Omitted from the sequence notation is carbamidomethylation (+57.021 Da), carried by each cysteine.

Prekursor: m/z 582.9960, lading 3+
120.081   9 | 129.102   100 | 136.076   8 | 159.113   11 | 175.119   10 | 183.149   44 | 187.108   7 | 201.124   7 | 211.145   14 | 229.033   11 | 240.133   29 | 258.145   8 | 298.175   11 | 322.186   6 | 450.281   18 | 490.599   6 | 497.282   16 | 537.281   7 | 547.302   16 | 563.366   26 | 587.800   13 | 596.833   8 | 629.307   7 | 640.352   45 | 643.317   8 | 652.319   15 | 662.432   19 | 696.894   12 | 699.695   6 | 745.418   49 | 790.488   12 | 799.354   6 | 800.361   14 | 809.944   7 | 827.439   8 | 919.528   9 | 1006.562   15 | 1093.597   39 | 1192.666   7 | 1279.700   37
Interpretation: KEPISVSSEQVLKFR (confidence 99%)
Chemical formula: C78H131N21O24; Theoretical neutral mass: 1745.9676 Da; Precursor mass error: -0.8 ppm; Explained intensity: 70%; Protein's organism: Homo sapiens; Observed mass: 1745.966 Da; Order not shown by the fragments: none
Explained peaks: y1 (175.119), y2 (322.186), y3 (450.281), y4 (563.366), y5 (662.432), y6 (790.488), y7 (919.528), y8 (1006.562), y9 (1093.597), y9 2+ (547.302), y10 (1192.666), y10 2+ (596.833), y11 (1279.700), y11 2+ (640.352), y12 2+ (696.894), y13 2+ (745.418), y13 3+ (497.282), y14 2+ (809.944), b2 (258.145), b2-H2O (240.133), SV-CO internal (159.113), PI-CO internal (183.149), SV internal (187.108), IS internal (201.124), PI internal (211.145), PIS internal (298.175), immonium F (120.081)

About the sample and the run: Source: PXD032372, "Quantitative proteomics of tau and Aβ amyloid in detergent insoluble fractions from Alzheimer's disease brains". The sample was prepared from Homo sapiens. Conditions of this sample: material: frontal cortex; clinical group: Alzheimer's disease. Digestion was done with Lys-N. The spectra come from Orbitrap Eclipse, and fragmentation was by HCD.